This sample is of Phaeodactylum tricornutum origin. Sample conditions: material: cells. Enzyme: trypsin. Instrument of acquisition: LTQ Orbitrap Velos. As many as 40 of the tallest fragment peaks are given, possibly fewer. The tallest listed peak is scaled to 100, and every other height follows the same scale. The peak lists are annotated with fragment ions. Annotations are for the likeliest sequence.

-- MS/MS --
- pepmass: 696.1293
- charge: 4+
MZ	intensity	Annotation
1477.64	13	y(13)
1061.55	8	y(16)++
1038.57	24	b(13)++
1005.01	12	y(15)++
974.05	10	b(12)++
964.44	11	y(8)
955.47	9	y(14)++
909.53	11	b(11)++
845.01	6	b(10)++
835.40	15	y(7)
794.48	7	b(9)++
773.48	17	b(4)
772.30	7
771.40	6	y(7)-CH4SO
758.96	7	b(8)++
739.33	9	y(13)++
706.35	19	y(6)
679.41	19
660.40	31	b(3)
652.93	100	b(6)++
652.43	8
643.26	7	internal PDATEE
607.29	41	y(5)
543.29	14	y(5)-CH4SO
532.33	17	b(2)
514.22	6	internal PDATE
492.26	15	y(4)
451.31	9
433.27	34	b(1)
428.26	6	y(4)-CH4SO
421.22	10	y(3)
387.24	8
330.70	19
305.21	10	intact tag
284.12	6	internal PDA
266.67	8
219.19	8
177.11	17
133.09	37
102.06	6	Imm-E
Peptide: (+304.21)-QVQIVK(+304.21)PDATEEEVDAVM(+15.99)R
How sure: 99%
Other candidates: none
Formula: C105[13C]14H201N31[15N]2O40S
Theoretical neutral mass: 2780.4840 Da
Source protein: t-SNARE coiled-coil homology domain-containing protein (SytA, B7FXT5)
Location: 162-180